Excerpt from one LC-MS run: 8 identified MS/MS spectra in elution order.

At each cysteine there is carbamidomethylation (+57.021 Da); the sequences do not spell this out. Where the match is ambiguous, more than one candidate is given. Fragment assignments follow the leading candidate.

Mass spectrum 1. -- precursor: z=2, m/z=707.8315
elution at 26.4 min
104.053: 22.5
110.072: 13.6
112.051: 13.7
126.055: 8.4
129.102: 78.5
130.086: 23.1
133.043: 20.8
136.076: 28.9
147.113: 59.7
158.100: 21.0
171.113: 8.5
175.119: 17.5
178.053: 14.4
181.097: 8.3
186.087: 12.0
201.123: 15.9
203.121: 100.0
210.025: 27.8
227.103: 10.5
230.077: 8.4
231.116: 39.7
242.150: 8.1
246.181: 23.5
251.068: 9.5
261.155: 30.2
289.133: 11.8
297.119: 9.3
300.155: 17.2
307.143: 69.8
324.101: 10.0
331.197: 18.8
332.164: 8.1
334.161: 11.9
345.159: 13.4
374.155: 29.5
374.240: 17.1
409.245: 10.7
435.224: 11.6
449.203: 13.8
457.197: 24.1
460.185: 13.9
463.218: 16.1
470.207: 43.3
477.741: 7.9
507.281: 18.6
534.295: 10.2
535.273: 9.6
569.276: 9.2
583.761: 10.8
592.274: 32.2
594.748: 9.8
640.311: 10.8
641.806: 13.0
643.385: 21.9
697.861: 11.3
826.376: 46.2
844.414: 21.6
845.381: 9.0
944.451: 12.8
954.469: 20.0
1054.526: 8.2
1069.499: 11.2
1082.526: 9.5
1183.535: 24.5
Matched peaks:
147.11  y1 +K
307.14  y2 +C
470.21  y3 +Y
569.28  y4 +V
640.31  y5 +A
826.38  y7 +GE
954.47  y8 +K
477.74  y8(2+)
1069.50  y9 +D
1183.54  y10 +N
592.27  y10(2+)
641.81  y11(2+) +V
231.12  b2 +MV
345.16  b3 +N
460.19  b4 +D
845.38  b8
944.45  b9 +V
129.10  y1-H2O
130.09  y1-NH3
289.13  y2-H2O
583.76  y10-NH3(2+)
203.12  a2
171.11  internal AV
230.08  internal ND
300.16  internal EAV
324.10  internal YC
463.22  internal EAVY
104.05  imm M
133.04  imm C(cam)
136.08  imm Y
Rank 1: MVNDKGEAVYCK via the M+1 peak (99%)
Observed mass: 1413.648 Da (M+1 peak)

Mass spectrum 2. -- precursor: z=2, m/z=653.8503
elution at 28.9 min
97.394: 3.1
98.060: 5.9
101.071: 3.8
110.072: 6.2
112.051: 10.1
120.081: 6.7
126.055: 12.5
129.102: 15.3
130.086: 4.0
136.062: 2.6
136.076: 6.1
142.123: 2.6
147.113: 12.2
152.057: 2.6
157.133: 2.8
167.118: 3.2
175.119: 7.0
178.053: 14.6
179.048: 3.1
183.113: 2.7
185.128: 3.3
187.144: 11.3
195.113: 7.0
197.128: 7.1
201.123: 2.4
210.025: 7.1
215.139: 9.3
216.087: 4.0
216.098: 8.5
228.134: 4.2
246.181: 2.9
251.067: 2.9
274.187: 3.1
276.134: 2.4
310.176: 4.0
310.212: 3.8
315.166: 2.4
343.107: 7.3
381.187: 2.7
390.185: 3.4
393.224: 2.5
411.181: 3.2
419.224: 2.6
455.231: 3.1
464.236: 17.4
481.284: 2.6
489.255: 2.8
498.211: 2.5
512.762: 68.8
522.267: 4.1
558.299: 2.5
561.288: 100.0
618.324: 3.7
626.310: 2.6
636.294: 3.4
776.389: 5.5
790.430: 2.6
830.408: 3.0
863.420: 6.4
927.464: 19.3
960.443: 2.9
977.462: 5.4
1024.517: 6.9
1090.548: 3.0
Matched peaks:
175.12  y1 +R
558.30  y6
830.41  y10
927.46  y11 +P
464.24  y11(2+)
1024.52  y12 +P
512.76  y12(2+)
561.29  y13(2+) +P
185.13  b2 +IA
455.23  y11-H2O(2+)
167.12  b2-H2O
157.13  a2
195.11  internal PP
216.10  internal SGA
Rank 1: IAPPPGSGASPAAGR via the M+1 peak (99%)
Observed mass: 1305.686 Da (M+1 peak)

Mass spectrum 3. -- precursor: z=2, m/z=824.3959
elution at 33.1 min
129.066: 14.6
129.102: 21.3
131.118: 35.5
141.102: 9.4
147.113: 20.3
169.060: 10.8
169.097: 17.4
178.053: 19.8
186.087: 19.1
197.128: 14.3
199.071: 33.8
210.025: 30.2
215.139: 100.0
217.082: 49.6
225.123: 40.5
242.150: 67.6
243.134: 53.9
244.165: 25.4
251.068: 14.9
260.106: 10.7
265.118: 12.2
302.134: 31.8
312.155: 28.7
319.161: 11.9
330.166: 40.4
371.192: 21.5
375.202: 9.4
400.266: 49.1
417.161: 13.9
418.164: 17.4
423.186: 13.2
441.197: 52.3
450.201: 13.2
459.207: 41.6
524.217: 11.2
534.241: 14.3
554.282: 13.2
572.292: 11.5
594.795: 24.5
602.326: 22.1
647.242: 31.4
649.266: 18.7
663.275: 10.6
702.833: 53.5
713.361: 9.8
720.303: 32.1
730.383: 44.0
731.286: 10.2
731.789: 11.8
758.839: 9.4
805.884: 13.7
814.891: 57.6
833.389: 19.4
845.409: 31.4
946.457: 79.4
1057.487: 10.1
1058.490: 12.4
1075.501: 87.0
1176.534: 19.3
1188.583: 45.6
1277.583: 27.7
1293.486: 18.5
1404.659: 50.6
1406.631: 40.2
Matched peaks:
147.11  y1 +K
244.17  y2 +P
400.27  y3 +R
602.33  y5 +SD
730.38  y6 +Q
845.41  y7 +D
946.46  y8 +T
1075.50  y9 +E
1188.58  y10 +L
594.80  y10(2+)
1404.66  y12 +SE
702.83  y12(2+)
243.13  b2 +EI
330.17  b3 +S
459.21  b4 +E
572.29  b5 +L
129.10  y1-H2O
713.36  y6-NH3
1057.49  y9-H2O
225.12  b2-H2O
312.16  b3-H2O
441.20  b4-H2O
554.28  b5-H2O
215.14  a2
814.89  parent-H2O(2+)
199.07  internal SE-H2O
217.08  internal SE
1058.49  y9-H2O iso1
Rank 1: EISELETDQSDRPK via the M+1 peak (99%)
Observed mass: 1646.777 Da (M+1 peak)

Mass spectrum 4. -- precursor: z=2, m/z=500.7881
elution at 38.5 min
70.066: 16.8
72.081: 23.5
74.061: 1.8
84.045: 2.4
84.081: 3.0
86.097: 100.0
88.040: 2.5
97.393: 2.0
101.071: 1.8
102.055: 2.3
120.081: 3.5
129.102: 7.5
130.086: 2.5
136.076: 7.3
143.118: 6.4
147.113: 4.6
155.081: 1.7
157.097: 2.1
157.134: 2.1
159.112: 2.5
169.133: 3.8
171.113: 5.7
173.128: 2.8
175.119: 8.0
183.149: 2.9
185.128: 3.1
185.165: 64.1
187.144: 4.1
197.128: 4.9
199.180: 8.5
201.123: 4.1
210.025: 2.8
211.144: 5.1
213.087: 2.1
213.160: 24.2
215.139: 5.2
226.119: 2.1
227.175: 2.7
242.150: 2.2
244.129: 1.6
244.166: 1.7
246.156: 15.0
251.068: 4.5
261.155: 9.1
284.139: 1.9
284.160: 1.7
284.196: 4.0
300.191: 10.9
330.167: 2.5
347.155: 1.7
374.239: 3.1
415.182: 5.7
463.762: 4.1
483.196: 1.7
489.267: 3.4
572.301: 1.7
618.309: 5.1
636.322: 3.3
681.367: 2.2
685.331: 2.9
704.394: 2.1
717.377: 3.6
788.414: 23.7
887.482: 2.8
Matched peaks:
147.11  y1 +K
261.16  y2 +N
374.24  y3 +I
489.27  y4 +D
618.31  y5 +E
717.38  y6 +V
788.41  y7 +A
887.48  y8 +V
213.16  b2 +IV
284.20  b3 +A
129.10  y1-H2O
130.09  y1-NH3
244.13  y2-NH3
185.17  a2
143.12  internal VA-CO
171.11  internal VA
415.18  internal AVED
72.08  imm V
84.05  imm E-H2O
84.08  imm K-NH3
86.10  imm L/I
88.04  imm D
102.06  imm E
Rank 1: IVAVEDINK (99%)
Observed mass: 999.562 Da

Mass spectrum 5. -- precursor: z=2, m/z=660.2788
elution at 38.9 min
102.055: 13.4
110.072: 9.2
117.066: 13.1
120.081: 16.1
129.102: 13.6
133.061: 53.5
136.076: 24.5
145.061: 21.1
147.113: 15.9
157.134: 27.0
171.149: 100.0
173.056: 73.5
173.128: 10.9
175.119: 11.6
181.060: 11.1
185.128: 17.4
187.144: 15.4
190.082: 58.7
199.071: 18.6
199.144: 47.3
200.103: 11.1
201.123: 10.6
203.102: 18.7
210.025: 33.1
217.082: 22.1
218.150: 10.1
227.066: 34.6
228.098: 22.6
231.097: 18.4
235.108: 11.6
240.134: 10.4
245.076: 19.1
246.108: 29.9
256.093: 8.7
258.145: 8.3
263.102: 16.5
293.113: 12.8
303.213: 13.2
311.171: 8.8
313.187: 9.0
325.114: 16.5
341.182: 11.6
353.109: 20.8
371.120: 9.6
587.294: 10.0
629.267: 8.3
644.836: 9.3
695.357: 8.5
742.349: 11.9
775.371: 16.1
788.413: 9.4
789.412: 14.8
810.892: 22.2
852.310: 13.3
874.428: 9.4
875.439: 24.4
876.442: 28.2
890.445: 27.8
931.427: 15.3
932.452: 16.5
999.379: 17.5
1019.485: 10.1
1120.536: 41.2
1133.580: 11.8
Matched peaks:
133.06  y1 +N
190.08  y2 +G
587.29  y5 +HFI
931.43  y9
245.08  b2 +ED
173.06  y2-NH3
227.07  b2-H2O
371.12  b4-H2O
852.31  b9-H2O
999.38  b10-H2O
102.06  a1
217.08  a2
110.07  imm H
120.08  imm F
Rank 1: EDGSGSAEHFIGN (90%)
Observed mass: 1318.543 Da

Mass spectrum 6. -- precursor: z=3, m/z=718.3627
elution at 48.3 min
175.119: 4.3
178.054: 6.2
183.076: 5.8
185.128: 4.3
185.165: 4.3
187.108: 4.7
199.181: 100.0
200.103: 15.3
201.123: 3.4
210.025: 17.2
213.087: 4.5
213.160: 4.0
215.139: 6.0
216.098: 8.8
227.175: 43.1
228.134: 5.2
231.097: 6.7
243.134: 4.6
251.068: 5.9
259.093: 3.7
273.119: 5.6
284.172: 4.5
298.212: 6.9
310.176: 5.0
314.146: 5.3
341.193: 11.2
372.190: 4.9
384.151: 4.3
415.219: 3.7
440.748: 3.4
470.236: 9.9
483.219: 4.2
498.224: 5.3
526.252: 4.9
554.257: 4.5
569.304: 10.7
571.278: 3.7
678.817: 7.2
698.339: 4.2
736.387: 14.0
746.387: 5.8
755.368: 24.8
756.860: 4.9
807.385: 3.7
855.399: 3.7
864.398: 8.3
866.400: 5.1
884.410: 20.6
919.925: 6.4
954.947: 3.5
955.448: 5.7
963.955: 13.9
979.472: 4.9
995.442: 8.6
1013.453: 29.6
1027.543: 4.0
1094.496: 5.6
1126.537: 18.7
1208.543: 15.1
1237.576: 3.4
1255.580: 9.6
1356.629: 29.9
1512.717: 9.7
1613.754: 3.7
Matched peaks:
284.17  y2 +HK
341.19  y3 +G
470.24  y4 +E
569.30  y5 +V
755.37  y7 +GE
884.41  y8 +E
1013.45  y9 +E
1126.54  y10 +I
1255.58  y11 +E
1356.63  y12 +T
678.82  y12(2+)
1512.72  y14 +GV
756.86  y14(2+)
1613.75  y15 +T
807.39  y15(2+)
963.96  y18(2+) +AQN
227.18  b2 +II
298.21  b3 +A
1027.54  b10
866.40  y8-H2O
995.44  y9-H2O
498.22  y9-H2O(2+)
1237.58  y11-H2O
855.40  y16-H2O(2+)
919.93  y17-NH3(2+)
954.95  y18-H2O(2+)
955.45  y18-NH3(2+)
199.18  a2
185.13  internal IA
200.10  internal AQ
201.12  internal VT
213.09  internal TE-H2O
215.14  internal EI-CO
216.10  internal NT
231.10  internal TE
243.13  internal EI
259.09  internal EE
273.12  internal NTG
314.15  internal AQN
372.19  internal NTGV
Rank 1: IIAQNTGVTEIEEGEVEGHK (99%)
Observed mass: 2152.066 Da

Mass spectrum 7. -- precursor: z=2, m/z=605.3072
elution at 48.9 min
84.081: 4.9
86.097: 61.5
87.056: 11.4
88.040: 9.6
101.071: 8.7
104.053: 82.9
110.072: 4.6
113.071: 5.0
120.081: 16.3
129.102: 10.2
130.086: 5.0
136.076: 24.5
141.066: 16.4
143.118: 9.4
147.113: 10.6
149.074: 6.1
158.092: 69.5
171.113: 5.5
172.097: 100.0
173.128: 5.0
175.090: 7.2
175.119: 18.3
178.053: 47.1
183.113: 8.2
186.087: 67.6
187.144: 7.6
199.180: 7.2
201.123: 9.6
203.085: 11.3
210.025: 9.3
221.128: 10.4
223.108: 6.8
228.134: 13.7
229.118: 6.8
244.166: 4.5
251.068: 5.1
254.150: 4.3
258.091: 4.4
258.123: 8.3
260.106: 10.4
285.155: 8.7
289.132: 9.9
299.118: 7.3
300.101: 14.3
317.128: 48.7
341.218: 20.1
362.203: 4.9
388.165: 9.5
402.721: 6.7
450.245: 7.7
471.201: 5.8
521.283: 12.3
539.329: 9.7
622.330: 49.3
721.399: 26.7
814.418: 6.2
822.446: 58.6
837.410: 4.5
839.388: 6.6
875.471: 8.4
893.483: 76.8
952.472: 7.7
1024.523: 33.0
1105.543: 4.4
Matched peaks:
175.12  y1 +R
450.25  y3 +FQ
521.28  y4 +A
622.33  y5 +T
721.40  y6 +V
822.45  y7 +T
893.48  y8 +A
1024.52  y9 +M
186.09  b2 +NA
317.13  b3 +M
388.17  b4 +A
402.72  y7-H2O(2+)
875.47  y8-H2O
299.12  b3-H2O
300.10  b3-NH3
471.20  b5-H2O
87.06  a1
158.09  a2
289.13  a3
173.13  internal TV-CO
175.09  internal AM-CO
183.11  internal TV-H2O
201.12  internal TV
203.09  internal AM
101.07  imm Q
104.05  imm M
120.08  imm F
Rank 1: NAMATVTAFQR (99%)
Observed mass: 1208.600 Da

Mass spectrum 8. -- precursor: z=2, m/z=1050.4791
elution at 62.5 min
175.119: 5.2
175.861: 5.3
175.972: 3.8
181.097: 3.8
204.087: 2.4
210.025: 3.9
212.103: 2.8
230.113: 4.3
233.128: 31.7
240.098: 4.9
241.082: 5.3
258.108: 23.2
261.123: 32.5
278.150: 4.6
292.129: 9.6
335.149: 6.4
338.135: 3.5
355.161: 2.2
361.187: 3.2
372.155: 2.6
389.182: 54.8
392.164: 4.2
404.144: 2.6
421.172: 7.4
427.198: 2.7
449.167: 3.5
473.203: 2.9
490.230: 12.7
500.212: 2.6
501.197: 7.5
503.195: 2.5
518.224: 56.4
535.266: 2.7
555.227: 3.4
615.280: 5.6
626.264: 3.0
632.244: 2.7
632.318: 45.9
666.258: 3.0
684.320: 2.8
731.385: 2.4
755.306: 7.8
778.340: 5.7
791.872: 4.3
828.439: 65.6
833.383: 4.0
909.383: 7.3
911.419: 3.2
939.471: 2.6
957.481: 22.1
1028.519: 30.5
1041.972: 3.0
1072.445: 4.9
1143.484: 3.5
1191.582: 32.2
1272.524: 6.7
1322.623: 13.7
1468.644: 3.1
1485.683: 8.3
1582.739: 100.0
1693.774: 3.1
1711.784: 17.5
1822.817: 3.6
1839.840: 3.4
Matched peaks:
175.12  y1 +R
335.15  y2 +C
535.27  y4 +SI
632.32  y5 +P
731.39  y6 +V
828.44  y7 +P
957.48  y8 +E
1028.52  y9 +A
1191.58  y10 +Y
1322.62  y11 +M
1485.68  y12 +Y
1582.74  y13 +P
791.87  y13(2+)
1711.78  y14 +E
1839.84  y15 +Q
261.12  b2 +PY
389.18  b3 +Q
518.22  b4 +E
615.28  b5 +P
778.34  b6 +Y
909.38  b7 +M
1072.45  b8 +Y
1143.48  b9 +A
1272.52  b10 +E
1468.64  b12 +PV
939.47  y8-H2O
1693.77  y14-H2O
1822.82  y15-NH3
911.42  y15-H2O(2+)
372.16  b3-NH3
500.21  b4-H2O
501.20  b4-NH3
233.13  a2
361.19  a3
490.23  a4
1041.97  parent-NH3(2+)
230.11  internal QE-CO
240.10  internal QE-H2O
258.11  internal QE
292.13  internal YQ
355.16  internal QEP
392.16  internal PYM
421.17  internal YQE
555.23  internal PYMY
626.26  internal PYMYA
755.31  internal PYMYAE
Rank 1: PYQEPYMYAEPVPSICR (99%)
Observed mass: 2098.944 Da

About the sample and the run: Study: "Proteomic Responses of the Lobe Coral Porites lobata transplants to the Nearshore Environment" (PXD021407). Taxonomy: Porites lobata. For digestion, trypsin was used. The mass spectrometer used was Q Exactive, with HCD as the fragmentation method.